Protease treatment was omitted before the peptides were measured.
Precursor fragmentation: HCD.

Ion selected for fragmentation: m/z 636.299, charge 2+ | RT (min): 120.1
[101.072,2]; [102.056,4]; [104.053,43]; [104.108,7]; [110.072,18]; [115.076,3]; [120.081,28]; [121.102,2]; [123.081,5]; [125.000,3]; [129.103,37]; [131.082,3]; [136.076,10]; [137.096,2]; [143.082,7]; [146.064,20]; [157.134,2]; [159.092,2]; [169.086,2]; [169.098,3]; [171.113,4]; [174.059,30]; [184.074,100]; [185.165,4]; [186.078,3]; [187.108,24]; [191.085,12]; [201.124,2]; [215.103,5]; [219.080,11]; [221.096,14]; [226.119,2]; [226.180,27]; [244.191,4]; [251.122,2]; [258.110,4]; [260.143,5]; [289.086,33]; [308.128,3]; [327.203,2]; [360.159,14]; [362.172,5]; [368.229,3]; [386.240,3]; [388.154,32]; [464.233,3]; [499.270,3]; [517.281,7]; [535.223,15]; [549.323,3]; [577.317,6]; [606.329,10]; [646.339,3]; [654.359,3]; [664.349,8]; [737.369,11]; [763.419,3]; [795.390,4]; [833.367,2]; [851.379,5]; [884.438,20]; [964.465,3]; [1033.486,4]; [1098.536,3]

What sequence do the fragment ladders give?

The precursor's neutral mass is 1270.583 Da, given m/z 636.299 and charge 2+.

The y ladder begins at 19.018 (water plus a proton) and is read from the C-terminus:
y2 221.096: +202.078 = a gap consistent with A + M, or C + V, or D + S, or T + T
y3 308.128: +87.032 = S
y(n) 606.329: +298.201 = an unassigned stretch
y(n) 737.369: +131.040 = M
y(n) 884.438: +147.069 = F
y(n) 1098.536: +214.098 = a gap consistent with D + V
Final y -> MH+: 173.05 = M with the terminal +42.01

Beginning at a proton (1.007), read the b ions from the N-terminus:
b1 174.059: +173.052 = M with the terminal +42.01
b2 289.086: +115.027 = D
b3 388.154: +99.068 = V
b4 535.223: +147.069 = F
b(n) 851.379: +316.156 = an unassigned stretch
b(n) 964.465: +113.086 = L/I
MH+ minus water minus the last b ion: 289.12 = an unassigned stretch

Across the two ladders, b 851.379 to the complement of y 606.329: 185.11 = a gap consistent with G + K

That gives (ac)-MDVFM[gap 185.11]LS[gap 202.078]; these steps do not settle the rest. Leu and Ile weigh the same, so both are written L.

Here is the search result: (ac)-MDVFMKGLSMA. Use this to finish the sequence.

Gap 185.11 -> KG (185.116)
Gap 202.078 -> MA (202.078)
The whole peptide comes to 1270.576 Da, against 1270.583 measured.

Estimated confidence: near certain
Peak labels:
- Imm-M, 104.053
- Imm-F, 120.081
- a(1), 146.064
- int(GL), 171.113
- b(1), 174.059
- int(DV-28), 187.108
- int(SM-28), 191.085
- int(LS), 201.124
- int(DV), 215.103
- int(SM), 219.080
- y(2), 221.096
- int(MK), 260.143
- b(2), 289.086
- y(3), 308.128
- a(3), 360.159
- int(DVF), 362.172
- int(KGLS), 386.240
- b(3), 388.154
- int(FMKG), 464.233
- b(4), 535.223
- y(6), 606.329
- y(7), 737.369
- b(7)-18, 833.367
- b(7), 851.379
- y(8), 884.438
- b(8), 964.465
- b(9)-18, 1033.486
- y(10), 1098.536